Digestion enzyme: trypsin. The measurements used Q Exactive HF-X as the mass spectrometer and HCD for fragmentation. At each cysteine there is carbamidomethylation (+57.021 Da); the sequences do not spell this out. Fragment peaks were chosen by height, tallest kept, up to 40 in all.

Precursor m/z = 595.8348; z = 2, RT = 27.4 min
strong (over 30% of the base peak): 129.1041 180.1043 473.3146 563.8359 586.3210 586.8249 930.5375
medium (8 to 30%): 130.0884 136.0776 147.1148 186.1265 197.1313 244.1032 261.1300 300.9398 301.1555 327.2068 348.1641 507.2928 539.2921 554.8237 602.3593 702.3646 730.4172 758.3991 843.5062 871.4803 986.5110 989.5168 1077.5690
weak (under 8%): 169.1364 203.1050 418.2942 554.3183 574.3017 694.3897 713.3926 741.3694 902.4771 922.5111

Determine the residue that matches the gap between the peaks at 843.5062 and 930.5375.
The observed gap, 87.0313, agrees with the residue mass of serine (S), 87.0320.

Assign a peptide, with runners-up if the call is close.
IM(+15.99)SLQEPTKK
Estimated confidence: near certain, 99%
Not ruled out: n/a

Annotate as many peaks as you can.
y_8 930.5375
y_1-H2O 129.1041
precursor-CH4SO++ 563.8359
precursor-H2O++ 586.8249
y_4 473.3146
y_9++ 539.2921
b_2 261.1300
y_1 147.1148
int(PTK) 327.2068
y_6 730.4172
b_3 348.1641
y_9-CH4SO++ 507.2928
y_1-NH3 130.0884
y_7 843.5062
b_2-CH4SO 197.1313
y_5 602.3593
y_9 1077.5690
y_6-NH3 713.3926

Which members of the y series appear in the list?
y1, y4, y5, y6, y7, y8 and y9.

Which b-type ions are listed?
b2 and b3.

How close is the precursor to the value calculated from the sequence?
Computed m/z 595.8261, giving +14.6 ppm error.

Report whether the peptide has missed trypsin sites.
Yes, 1: after K9.